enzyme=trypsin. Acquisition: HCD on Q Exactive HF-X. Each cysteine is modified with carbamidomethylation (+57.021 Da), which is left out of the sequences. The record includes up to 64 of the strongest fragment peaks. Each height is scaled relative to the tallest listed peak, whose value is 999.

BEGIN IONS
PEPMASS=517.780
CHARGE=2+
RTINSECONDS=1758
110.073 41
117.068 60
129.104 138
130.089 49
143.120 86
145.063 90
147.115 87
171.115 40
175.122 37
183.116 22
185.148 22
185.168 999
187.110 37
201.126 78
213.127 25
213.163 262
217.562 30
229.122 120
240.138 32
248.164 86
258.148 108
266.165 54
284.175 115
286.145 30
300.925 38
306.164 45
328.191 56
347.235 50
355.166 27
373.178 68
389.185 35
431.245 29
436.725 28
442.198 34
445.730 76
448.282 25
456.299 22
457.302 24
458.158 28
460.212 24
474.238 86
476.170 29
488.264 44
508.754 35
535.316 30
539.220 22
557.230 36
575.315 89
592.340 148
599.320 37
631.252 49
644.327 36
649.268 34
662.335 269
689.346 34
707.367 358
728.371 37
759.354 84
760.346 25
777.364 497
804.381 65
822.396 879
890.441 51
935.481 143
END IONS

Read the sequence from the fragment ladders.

Given a precursor m/z of 517.780 and a charge of 2+, the neutral mass equals 1033.545 Da.

y ladder from the C-terminus, baseline water + proton = 19.018:
y1 147.115: +128.097 = K
y2 248.164: +101.049 = T
y3 347.235: +99.071 = V
y4 448.282: +101.047 = T
y5 535.316: +87.034 = S
y6 592.340: +57.024 = G
y7 707.367: +115.027 = tentatively D
y8 822.396: +115.029 = D
y9 935.481: +113.085 = L/I
The last y ion falls 99.07 short of MH+, which corresponds to V

b ions in order from the N-terminus, measured from a proton (1.007):
b2 213.163: +212.156 = maybe L/I + V; order not shown
b3 328.191: +115.028 = D

These steps get as far as VLD[gap 115.027]GSTVTK, leaving the gaps open. Each L may be isoleucine.

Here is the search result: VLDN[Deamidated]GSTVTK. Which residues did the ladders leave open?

N[Deamidated] accounts for the 115.027 gap (calc. 115.027).
The peptide's calculated mass is 1033.529 Da.

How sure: 99%
What each peak is:
117.068: internal GS-CO
129.104: y_1-H2O
130.089: y_1-NH3
145.063: internal GS
147.115: y_1
183.116: internal TV-H2O
185.168: a_2
201.126: internal TV
213.163: b_2
229.122: internal LD
248.164: y_2
328.191: b_3
347.235: y_3
448.282: y_4
535.316: y_5
575.315: y_6-NH3
592.340: y_6
707.367: y_7
804.381: y_8-H2O
822.396: y_8
935.481: y_9